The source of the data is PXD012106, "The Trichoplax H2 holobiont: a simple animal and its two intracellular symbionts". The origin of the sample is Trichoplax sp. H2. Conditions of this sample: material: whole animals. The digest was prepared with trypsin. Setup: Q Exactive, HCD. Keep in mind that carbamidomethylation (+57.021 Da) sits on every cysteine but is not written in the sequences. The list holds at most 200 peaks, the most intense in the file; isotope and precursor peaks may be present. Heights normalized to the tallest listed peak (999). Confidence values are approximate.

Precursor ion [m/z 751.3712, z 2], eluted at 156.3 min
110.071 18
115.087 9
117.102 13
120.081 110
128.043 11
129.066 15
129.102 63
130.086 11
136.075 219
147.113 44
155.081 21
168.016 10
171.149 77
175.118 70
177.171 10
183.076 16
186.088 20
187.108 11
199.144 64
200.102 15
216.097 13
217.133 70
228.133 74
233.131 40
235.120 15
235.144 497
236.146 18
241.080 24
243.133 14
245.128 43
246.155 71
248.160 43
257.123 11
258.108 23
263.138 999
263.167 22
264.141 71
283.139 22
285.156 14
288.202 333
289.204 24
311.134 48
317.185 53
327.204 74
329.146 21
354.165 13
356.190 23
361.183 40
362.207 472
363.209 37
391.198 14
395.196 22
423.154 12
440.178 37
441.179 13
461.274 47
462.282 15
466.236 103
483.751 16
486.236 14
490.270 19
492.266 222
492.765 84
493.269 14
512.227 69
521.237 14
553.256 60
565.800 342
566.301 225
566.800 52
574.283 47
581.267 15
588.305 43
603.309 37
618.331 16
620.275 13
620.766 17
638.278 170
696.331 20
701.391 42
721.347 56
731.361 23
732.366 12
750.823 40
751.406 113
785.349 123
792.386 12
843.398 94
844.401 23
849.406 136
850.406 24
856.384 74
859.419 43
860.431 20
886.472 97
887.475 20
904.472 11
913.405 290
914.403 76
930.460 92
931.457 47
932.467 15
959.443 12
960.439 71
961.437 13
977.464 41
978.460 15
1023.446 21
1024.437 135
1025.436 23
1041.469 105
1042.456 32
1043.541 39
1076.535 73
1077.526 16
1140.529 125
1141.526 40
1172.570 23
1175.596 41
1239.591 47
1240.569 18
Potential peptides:
1. VYVVQGAFGDAM(ox)TK (high, 99%)
Modifications: oxidation on M12; Molecular formula: C67H104N16O21S; Monoisotopic mass: 1500.7283 Da; Precursor mass error: -0.3 ppm; Explained intensity: 60%; Backbone bonds with an ion: 12 of 13; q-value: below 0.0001; Stretches of unproven order: V1-Y2
Labelled peaks: 263.138: b2; 235.144: a2; 362.207: b3; 913.405: y9; 136.075: imm. Y; 638.278: y6; 849.406: y9-CH4SO; 1024.437: y10-NH3; 1140.529: y11; 785.349: y7; 120.081: imm. F; 1041.469: y10; 466.236: y4; 171.149: internal VV-CO; 914.403: y9 iso1; 856.384: y8; 327.204: internal VVQ; 228.133: internal VQ; 1076.535: y11-CH4SO; 264.141: b2 iso1; 512.227: y10-H2O²⁺; 199.144: internal VV; 129.102: y1-H2O; 721.347: y7-CH4SO; 574.283: y6-CH4SO; 461.274: b4; 1239.591: y12; 147.113: y1; 248.160: y2; 245.128: b2-H2O; 977.464: y10-CH4SO; 1141.526: y11 iso1; 363.209: b3 iso1; 850.406: y9-CH4SO iso1; 356.190: internal VQGA; 1025.436: y10-NH3 iso1; 395.196: y3; 1023.446: y10-H2O; 186.088: internal QG; 236.146: a2 iso1; 581.267: y5; 129.066: internal GA; 462.282: b4 iso1; 978.460: y10-CH4SO iso1; 521.237: y10²⁺; 285.156: internal VQG; 620.275: y6-H2O; 792.386: y8-CH4SO; 257.123: internal QGA; 130.086: y1-NH3